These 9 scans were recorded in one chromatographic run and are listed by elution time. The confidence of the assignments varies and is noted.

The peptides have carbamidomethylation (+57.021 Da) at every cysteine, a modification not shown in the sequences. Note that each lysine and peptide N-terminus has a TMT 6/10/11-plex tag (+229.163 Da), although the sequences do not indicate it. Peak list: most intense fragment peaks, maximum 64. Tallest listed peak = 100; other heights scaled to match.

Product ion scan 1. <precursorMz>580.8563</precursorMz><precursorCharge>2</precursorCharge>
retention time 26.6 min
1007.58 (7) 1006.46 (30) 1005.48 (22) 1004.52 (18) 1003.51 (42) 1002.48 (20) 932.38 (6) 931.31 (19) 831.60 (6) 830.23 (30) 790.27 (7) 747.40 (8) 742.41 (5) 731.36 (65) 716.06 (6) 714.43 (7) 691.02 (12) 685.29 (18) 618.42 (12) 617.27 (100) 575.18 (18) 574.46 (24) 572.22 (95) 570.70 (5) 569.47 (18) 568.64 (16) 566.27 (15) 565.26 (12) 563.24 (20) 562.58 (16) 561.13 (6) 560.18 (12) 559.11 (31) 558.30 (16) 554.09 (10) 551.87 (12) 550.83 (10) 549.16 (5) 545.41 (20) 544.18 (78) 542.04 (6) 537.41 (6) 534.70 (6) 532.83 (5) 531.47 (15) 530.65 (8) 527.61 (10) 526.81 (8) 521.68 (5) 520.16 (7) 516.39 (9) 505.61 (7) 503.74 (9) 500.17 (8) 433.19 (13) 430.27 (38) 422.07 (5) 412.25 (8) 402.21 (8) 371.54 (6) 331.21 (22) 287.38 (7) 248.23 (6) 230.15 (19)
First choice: unassigned

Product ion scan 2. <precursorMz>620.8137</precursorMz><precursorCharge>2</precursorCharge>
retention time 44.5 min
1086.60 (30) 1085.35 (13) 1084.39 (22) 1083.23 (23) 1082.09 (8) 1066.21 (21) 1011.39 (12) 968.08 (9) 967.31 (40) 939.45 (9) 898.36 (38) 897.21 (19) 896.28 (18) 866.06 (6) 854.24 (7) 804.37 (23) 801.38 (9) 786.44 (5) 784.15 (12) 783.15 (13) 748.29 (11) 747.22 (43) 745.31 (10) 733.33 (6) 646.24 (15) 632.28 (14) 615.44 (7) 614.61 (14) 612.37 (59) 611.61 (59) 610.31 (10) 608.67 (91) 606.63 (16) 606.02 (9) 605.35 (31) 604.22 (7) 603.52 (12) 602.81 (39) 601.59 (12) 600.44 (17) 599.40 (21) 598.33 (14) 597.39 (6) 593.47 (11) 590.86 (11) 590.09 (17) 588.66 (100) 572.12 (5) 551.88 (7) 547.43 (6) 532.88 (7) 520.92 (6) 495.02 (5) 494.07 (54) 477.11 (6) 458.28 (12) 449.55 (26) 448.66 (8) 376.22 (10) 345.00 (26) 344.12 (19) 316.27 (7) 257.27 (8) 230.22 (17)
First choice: DICEGYVR, 0.80
Peak identities: parent-H2O^2 611.61, y4 494.07, b4 747.22, b6 967.31, b1 345.00, b5 804.37, b7 1066.21, y7 896.28, a3 590.09, y6 783.15, b2 458.28, b4 M+1 748.29, y7^2 448.66, y4-NH3 477.11, y4 M+1 495.02

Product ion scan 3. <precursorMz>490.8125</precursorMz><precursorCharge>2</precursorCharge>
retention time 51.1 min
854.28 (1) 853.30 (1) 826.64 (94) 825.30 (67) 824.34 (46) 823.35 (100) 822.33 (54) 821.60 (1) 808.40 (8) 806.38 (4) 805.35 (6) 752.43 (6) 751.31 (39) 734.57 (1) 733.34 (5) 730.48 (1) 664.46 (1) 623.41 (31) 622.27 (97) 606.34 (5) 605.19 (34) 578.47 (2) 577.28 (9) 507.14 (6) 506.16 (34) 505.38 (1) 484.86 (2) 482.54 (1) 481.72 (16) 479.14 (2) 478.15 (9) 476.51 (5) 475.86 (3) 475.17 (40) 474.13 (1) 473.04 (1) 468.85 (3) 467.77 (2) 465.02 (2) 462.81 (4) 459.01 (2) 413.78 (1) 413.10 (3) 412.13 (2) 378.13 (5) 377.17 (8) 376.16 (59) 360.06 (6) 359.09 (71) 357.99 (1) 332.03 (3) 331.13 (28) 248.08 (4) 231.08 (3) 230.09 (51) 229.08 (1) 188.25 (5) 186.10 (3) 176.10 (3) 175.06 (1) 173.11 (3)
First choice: not identified

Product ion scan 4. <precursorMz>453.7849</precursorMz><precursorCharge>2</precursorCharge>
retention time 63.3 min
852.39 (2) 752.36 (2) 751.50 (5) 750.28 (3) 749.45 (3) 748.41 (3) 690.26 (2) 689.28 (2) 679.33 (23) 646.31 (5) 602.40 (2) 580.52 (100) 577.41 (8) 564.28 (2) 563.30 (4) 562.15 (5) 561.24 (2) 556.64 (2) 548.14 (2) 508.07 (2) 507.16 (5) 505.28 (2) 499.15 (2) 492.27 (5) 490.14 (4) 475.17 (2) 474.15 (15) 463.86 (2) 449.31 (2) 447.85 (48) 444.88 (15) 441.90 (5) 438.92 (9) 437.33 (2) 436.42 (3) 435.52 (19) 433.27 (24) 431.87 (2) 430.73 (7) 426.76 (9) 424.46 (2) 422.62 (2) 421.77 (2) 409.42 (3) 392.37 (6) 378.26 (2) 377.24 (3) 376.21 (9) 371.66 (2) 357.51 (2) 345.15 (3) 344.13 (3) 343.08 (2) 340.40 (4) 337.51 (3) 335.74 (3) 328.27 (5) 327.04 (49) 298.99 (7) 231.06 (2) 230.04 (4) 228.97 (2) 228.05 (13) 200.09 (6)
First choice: unassigned

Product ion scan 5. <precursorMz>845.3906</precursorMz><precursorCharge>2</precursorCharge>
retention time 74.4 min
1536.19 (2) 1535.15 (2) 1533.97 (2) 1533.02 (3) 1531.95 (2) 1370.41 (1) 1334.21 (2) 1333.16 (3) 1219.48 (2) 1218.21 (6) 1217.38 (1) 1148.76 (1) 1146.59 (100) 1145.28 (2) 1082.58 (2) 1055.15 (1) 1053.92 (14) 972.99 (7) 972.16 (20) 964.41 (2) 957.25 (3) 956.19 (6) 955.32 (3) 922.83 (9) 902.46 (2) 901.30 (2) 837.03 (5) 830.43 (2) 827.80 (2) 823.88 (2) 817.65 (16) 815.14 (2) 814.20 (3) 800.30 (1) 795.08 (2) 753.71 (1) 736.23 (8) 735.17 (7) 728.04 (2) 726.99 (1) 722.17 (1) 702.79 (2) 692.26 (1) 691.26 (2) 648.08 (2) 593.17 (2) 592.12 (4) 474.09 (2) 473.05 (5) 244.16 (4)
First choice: unassigned

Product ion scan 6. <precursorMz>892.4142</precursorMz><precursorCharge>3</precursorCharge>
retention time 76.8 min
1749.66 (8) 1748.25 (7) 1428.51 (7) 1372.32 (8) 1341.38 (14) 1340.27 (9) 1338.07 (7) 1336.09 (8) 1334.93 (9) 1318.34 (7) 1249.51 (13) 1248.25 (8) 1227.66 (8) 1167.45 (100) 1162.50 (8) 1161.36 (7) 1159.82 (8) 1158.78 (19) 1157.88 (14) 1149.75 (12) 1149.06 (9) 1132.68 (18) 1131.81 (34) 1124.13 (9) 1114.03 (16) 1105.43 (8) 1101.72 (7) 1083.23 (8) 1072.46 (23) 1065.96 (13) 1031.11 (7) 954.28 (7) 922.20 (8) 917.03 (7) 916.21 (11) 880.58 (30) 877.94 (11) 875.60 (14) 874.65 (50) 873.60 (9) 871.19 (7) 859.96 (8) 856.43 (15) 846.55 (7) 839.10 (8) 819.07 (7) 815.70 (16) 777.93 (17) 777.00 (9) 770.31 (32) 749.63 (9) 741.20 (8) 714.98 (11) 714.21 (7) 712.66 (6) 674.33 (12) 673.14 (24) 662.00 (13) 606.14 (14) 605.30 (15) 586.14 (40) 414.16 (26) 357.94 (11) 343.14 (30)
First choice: QPMPSPSEGSLSSGGMDQGSDAPAR, 0.99
Formula: C105[13C]4H176N31[15N]O42S2
Monoisotopic mass: 2674.2166 Da
Bonds covered: 9 of 24
Peak identities: b22^2 1167.45, b3 586.14, b21^2 1131.81, b5 770.31, y3 343.14, b16^2 880.58, y4 414.16, y7 673.14, b22-H2O^2 1157.88, y7 M+1 674.33, y9 916.21, y9 M+1 917.03, b12^2 714.21, y12 1161.36, b7 954.28

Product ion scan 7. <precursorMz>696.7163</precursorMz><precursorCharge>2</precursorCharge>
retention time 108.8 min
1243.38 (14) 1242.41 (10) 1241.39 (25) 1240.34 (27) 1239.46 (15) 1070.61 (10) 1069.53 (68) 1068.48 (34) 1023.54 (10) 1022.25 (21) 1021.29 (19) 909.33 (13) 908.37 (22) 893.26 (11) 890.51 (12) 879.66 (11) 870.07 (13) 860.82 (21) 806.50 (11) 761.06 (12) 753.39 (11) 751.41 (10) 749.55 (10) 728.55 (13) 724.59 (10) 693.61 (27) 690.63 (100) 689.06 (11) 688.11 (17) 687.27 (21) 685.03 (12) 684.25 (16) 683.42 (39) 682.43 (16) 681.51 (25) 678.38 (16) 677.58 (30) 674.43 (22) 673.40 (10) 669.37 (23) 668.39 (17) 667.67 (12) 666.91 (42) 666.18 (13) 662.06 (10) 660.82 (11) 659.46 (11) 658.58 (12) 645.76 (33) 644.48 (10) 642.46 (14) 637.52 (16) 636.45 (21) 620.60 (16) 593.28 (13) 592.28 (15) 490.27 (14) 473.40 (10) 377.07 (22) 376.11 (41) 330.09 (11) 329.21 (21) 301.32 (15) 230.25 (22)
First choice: no reliable match

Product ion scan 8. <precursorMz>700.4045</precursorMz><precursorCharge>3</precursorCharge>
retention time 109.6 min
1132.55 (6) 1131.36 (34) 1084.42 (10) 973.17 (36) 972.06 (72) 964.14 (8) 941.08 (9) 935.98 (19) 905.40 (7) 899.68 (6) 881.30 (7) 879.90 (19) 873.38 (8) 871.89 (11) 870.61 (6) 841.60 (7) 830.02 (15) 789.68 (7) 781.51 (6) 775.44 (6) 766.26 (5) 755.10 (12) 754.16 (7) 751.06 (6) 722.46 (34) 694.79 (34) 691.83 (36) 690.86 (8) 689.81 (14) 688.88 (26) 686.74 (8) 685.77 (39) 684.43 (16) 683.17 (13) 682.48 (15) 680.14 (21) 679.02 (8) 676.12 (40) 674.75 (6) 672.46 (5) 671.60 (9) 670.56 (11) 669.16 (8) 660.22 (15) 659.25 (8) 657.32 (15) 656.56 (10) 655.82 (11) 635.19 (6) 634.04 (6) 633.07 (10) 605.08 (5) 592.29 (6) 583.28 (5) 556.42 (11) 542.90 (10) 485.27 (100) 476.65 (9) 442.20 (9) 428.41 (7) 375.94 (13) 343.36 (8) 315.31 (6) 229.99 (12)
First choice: unidentified

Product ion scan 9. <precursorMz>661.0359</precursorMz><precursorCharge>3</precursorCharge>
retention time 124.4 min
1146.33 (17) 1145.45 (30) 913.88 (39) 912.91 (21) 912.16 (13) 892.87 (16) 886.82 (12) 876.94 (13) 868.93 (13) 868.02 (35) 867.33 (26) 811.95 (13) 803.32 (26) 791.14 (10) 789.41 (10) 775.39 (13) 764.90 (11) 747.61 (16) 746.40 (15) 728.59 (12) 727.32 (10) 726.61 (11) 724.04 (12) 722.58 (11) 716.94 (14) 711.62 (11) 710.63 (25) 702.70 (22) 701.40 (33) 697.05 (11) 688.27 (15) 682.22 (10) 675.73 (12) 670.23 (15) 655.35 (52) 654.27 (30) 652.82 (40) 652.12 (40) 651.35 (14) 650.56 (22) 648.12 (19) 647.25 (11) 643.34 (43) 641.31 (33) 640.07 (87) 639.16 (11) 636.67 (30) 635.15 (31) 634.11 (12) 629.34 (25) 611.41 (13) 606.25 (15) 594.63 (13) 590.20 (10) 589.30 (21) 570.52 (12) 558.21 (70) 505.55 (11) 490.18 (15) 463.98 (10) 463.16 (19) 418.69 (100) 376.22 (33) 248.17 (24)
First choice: unassigned

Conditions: Species in the dataset: Homo sapiens and Mus musculus. The study asks how loss or mutation of the proteasome shuttle UBQLN2, linked to familial ALS/FTD, changes the proteome of mouse neural tissue. This dataset is one TMT10-plex of hippocampus from Ubqln2 knockout and wild-type littermate male mice. It was split into 12 high-pH reversed-phase fractions, each analysed by SPS-MS3. Urea lysis, reduction/alkylation, methanol-chloroform precipitation, LysC/trypsin digestion, TMT10-plex labelling, basic-pH reversed-phase fractionation (12 fractions), nanoLC C18 with SPS-MS3 on an Orbitrap Fusion. Recorded for this sample: material: hippocampus; tmt channels: Ubqln2 knockout and wild type littermates mixed; method: TMT10-plex SPS-MS3, Orbitrap Fusion; fraction: 8. Enzymatic digestion was performed using trypsin. Ions fragmented via CID. The fragment scans are low resolution (about ±0.5 m/z).